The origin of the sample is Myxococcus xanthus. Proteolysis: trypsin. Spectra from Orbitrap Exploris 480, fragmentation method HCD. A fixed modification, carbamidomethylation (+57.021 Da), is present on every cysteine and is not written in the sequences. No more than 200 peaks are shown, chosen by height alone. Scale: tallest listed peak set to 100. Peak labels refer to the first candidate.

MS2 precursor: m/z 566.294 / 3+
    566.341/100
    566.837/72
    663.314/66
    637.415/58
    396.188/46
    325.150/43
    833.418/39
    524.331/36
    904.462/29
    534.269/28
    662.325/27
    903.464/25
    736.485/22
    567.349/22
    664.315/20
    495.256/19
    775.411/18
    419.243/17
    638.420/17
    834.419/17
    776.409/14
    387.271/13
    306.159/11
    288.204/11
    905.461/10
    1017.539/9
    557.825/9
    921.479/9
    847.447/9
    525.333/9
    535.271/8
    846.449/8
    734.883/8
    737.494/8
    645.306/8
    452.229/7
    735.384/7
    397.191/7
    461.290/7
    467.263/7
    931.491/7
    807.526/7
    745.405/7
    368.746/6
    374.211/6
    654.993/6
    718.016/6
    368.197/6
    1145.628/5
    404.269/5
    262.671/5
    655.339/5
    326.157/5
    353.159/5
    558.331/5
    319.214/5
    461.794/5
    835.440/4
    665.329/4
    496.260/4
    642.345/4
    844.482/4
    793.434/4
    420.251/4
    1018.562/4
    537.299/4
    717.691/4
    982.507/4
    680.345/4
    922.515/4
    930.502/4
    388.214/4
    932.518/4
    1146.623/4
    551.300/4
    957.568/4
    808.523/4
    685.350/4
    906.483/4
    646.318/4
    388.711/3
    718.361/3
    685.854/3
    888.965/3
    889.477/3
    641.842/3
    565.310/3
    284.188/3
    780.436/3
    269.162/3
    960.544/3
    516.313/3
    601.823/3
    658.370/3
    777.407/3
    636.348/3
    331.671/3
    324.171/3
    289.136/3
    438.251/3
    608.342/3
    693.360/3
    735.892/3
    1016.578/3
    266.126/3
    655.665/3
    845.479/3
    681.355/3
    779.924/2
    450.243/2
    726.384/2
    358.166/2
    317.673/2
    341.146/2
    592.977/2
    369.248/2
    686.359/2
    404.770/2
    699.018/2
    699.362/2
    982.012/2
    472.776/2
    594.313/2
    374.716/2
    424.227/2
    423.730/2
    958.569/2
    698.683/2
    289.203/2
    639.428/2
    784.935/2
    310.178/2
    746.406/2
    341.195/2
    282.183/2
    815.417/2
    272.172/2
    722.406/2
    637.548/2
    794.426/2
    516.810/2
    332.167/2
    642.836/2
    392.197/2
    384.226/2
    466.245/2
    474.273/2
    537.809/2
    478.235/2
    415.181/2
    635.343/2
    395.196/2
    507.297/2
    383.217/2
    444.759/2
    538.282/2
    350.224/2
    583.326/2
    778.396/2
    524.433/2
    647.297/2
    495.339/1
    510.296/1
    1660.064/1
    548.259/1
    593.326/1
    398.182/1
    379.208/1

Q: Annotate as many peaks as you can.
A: 306.159 -> y2 +MR, 419.243 -> y3 +L, 534.269 -> y4 +D, 663.314 -> y5 +E, 833.418 -> y7 +GI, 904.462 -> y8 +A, 1017.539 -> y9 +L, 685.350 -> y12²⁺ +SHQ, 734.883 -> y13²⁺ +V, 680.345 -> b6, 921.479 -> b9 +LAG, 289.136 -> y2-NH3, 645.306 -> y5-H2O, 815.417 -> y7-H2O, 310.178 -> b3-H2O, 662.325 -> b6-H2O, 331.671 -> b6-H2O²⁺, 775.411 -> b7-H2O, 388.214 -> b7-H2O²⁺, 846.449 -> b8-H2O, 423.730 -> b8-H2O²⁺, 903.464 -> b9-H2O, 266.126 -> int(HQ), 353.159 -> int(SHQ), 379.208 -> int(HQL), 415.181 -> int(GIED), 450.243 -> int(HQLA), 424.227 -> b8-H2O²⁺ iso1, 535.271 -> y4 iso1, 664.315 -> y5 iso1, 685.854 -> y12²⁺ iso1, 686.359 -> y12²⁺ iso2, 735.384 -> y13²⁺ iso1, 735.892 -> y13²⁺ iso2, 776.409 -> b7-H2O iso1, 777.407 -> b7-H2O iso2, 834.419 -> y7 iso1, 905.461 -> y8 iso1

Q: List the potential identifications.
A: EVVSHQLAGIEDLMR, almost certain, 99%

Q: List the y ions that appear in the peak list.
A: y2, y3, y4, y5, y7, y8, y9, y12 and y13.